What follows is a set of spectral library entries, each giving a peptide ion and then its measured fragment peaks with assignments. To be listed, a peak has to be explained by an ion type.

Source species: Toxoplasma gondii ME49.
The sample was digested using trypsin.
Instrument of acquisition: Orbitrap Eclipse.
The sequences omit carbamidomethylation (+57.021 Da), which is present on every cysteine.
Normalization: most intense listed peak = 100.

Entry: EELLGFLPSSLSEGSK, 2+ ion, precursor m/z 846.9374
102.055:1 (a1)
120.080:5 (imm(F))
231.098:6 (a2)
241.083:3 (b2-18)
243.134:3 (internal EL)
259.092:24 (b2)
291.166:2 (y3)
318.182:5 (internal LGF)
354.166:8 (b3-18)
372.177:20 (b3)
385.211:2 (internal LPSS)
402.197:2 (y4-18)
420.211:3 (y4)
467.252:6 (b4-18)
507.242:11 (y5)
524.273:8 (b5-18)
601.287:3 (internal PSSLSE)
620.322:3 (y6)
661.355:4 (y13^2)
689.352:6 (b6)
707.358:6 (y7)
873.433:7 (y9-18)
891.441:100 (y9)
986.510:3 (b9)
1004.524:32 (y10)
1151.597:16 (y11)
1208.618:58 (y12)
1321.699:17 (y13)
Conf.: firm